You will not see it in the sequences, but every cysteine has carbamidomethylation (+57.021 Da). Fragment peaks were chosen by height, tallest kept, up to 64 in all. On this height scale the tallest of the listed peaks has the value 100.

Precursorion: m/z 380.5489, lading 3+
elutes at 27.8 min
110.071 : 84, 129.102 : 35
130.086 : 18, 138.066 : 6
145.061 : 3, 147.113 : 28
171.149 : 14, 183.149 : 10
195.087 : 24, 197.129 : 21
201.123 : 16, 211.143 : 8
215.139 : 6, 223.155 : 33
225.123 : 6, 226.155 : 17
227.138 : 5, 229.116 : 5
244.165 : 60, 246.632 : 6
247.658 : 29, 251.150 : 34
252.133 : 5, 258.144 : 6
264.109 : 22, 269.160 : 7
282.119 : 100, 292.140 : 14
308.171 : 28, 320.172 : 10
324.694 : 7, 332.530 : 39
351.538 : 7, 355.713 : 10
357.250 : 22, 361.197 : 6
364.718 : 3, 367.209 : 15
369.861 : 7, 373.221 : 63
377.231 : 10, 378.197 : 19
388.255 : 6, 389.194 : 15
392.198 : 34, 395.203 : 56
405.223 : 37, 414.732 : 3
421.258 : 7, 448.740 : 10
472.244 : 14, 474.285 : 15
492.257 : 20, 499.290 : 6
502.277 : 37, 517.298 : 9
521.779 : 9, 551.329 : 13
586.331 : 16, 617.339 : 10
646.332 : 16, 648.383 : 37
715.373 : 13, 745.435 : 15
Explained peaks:
mz,ion
282.119,b3
110.071,imm(H)
373.221,y7++
244.165,y2
395.203,b4
332.530,y9+++
502.277,int. PPGHI
648.383,y6
405.223,int. GHIP
129.102,y1-H2O
392.198,b8++
251.150,int. HI
223.155,int. HI-CO
247.658,y4++
308.171,int. GHI
147.113,y1
195.087,int. GH
264.109,b3-H2O
357.250,y3
492.257,b5
130.086,y1-NH3
226.155,y2-H2O
646.332,b7
389.194,int. PPGH
367.209,a4
745.435,y7
292.140,int. PGH
551.329,y5
183.149,int. IP-CO
448.740,b9++
211.143,int. IP
324.694,y6++
351.538,y10+++
246.632,b5++
252.133,int. PPG
227.138,y2-NH3
145.061,b2
Peptide: SGHIPPGHIPK - 0.99
PTMs: none; Bonds covered: 10 of 10; Source protein: MARVEL domain-containing protein 2 (MARVELD2, Q8N4S9); Precursor neutral mass: 1138.625 Da

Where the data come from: Source organism: Homo sapiens. Precursor fragmentation: HCD.